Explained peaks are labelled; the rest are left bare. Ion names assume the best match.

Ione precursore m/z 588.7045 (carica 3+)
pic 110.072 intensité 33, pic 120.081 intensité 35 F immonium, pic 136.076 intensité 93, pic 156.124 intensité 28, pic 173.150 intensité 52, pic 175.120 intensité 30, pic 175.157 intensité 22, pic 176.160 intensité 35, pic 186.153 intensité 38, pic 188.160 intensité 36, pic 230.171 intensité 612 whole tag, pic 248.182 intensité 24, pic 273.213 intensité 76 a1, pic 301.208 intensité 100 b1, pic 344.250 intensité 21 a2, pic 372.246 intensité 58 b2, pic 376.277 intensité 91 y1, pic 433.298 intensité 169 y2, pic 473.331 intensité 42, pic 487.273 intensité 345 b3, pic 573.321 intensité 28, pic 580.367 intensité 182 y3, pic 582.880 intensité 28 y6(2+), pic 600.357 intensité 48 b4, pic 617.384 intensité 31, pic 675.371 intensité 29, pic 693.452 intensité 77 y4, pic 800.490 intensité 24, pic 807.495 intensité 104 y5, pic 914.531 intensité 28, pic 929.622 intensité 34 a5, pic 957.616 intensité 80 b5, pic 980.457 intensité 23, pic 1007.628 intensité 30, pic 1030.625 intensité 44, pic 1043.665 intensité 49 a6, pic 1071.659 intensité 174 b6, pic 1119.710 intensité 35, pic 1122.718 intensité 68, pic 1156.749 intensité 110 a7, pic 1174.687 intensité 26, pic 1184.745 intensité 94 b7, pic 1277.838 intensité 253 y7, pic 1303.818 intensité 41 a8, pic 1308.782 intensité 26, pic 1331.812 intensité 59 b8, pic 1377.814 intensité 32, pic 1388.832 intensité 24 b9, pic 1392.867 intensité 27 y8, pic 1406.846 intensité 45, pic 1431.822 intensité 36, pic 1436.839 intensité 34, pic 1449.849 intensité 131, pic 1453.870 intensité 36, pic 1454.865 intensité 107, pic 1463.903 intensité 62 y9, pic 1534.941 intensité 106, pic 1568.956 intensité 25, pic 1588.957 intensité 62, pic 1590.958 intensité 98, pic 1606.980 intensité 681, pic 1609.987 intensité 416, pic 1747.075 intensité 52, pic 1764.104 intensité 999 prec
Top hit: [+229.1629]-AADLK[+229.1629]NLFGK[+229.1629], secure
Theoretical neutral mass: 1763.0914 Da
Explained intensity: 60%
Cleavages seen: 9 of 9
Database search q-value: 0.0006
Protein's organism: Homo sapiens
Residues whose order the peaks leave open: none

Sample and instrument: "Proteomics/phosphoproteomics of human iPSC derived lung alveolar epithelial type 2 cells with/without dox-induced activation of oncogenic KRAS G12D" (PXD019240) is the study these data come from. Organism: Homo sapiens. Digest: trypsin. The peptides were measured on Q Exactive HF-X. Where isotope peaks gave a fragment's charge, it was converted to its singly charged m/z.